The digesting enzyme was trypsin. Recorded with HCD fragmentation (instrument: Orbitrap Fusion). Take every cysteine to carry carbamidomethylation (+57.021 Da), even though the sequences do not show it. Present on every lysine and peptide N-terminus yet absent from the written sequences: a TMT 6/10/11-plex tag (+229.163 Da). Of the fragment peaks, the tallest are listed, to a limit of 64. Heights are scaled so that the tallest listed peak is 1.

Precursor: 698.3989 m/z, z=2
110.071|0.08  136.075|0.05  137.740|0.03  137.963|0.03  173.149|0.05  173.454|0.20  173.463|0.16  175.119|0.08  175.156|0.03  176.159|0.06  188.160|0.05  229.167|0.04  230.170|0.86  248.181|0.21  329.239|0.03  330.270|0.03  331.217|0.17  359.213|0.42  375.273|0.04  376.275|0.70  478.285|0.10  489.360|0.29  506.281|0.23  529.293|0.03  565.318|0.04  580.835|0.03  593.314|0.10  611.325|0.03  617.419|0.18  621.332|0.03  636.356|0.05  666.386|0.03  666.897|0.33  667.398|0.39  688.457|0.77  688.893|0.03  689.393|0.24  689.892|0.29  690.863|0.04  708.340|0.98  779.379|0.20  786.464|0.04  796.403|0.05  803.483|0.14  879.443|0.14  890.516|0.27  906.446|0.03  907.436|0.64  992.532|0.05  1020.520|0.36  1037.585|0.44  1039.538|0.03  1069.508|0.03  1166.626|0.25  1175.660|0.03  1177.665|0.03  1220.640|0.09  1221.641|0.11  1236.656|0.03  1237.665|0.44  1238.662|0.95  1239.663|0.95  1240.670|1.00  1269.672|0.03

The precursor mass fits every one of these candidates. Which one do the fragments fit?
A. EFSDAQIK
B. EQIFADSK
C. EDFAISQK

The answer is A. Matched fragment ions of the b and y series: 14 for A, 4 for B and 4 for C.

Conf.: 99%
What each peak is: {"intact tag": 230.170, "a1": 331.217, "b1": 359.213, "y1": 376.275, "a2": 478.285, "y2": 489.360, "b2": 506.281, "a3": 565.318, "b3": 593.314, "y3": 617.419, "y4": 688.457, "prec-H2O^2": 689.393, "prec-H2O^2 isotope": 689.892, "b4": 708.340, "b5": 779.379, "y5": 803.483, "a6": 879.443, "y6": 890.516, "b6": 907.436, "a7": 992.532, "b7": 1020.520, "y7": 1037.585}